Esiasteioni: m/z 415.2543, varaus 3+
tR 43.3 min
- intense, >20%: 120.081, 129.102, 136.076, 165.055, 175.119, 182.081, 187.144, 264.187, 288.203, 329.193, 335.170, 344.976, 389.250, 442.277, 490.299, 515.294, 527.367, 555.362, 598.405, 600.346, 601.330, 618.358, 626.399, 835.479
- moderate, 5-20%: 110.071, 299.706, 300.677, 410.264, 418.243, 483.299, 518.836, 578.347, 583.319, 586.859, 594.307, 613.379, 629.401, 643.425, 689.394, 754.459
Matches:
* ATRLLAQTTLR [confident, 99%]
PTMs: none
Precursor error: +0.2 ppm
Intensity explained: 54%
Backbone bonds with an ion: 9 of 10
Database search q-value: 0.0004
Protein: Stomatin (STOM, P27105)
Location: 142-152
Matched peaks: {"175.119": "y1", "288.203": "y2", "300.677": "y5-18(2+)", "329.193": "b3", "389.250": "y3", "442.277": "b4", "490.299": "y4", "527.367": "a5", "555.362": "b5", "578.347": "y10-17(2+)", "586.859": "y10(2+)", "598.405": "a6", "600.346": "y5-18", "601.330": "y5-17", "618.358": "y5", "626.399": "b6", "689.394": "y6", "754.459": "b7"}

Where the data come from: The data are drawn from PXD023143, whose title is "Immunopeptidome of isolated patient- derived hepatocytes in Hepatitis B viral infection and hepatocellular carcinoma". Organism(s): Homo sapiens. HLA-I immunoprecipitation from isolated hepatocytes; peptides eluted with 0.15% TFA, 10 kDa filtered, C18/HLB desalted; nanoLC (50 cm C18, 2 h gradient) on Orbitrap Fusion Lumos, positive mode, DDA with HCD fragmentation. Experimental condition: extract: HLA-I bound peptides (immunoprecipitation). The peptides were not produced by a protease digestion step. Instrument: Orbitrap Fusion Lumos, HCD.